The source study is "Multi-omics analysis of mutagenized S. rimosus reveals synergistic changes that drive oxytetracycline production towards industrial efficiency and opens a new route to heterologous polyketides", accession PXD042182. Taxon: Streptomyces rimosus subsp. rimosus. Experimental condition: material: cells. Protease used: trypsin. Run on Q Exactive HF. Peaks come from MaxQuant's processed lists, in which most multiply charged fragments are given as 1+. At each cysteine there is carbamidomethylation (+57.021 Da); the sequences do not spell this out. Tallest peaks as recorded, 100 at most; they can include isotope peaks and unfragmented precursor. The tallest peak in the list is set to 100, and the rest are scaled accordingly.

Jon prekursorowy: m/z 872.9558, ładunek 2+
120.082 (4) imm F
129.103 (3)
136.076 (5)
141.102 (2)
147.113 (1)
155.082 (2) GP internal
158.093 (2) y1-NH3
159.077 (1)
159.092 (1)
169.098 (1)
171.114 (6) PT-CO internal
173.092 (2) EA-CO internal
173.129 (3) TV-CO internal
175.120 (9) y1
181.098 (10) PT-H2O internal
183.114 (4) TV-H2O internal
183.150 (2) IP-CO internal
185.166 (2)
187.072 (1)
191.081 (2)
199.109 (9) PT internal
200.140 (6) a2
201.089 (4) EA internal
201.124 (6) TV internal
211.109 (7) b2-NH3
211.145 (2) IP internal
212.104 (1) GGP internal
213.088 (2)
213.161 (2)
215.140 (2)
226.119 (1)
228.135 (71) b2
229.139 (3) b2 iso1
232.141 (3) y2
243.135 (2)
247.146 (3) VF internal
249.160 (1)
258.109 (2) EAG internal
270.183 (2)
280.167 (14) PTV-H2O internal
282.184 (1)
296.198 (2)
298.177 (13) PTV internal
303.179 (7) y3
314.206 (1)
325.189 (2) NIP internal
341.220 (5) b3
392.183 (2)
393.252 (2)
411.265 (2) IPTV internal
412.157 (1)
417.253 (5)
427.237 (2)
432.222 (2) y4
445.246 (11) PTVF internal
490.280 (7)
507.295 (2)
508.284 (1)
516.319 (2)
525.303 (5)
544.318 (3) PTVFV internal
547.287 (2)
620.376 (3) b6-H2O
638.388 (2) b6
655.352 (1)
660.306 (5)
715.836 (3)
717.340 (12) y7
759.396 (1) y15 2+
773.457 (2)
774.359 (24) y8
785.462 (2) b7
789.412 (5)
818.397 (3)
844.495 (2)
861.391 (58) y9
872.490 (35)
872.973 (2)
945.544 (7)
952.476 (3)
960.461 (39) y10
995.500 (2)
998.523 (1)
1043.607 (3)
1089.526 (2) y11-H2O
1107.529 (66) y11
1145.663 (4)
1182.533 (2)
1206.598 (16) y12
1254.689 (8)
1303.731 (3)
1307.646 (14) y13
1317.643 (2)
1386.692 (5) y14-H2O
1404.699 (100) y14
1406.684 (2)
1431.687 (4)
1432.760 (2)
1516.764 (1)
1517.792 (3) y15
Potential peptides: {"LNIPTVFVSGGPMEAGR": "confident"}
Modifications: none | Elemental formula: C77H125N21O23S | Monoisotopic mass: 1743.8978 Da | Precursor error: -0.4 ppm | Share of listed intensity explained: 77% | Backbone bonds with an ion: 13 of 16 | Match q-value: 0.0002 | From protein: Dihydroxy-acid dehydratase (ilvD, A0ABY3Z167) | Location: 146-162 | Precursor neutral mass: 1743.897 Da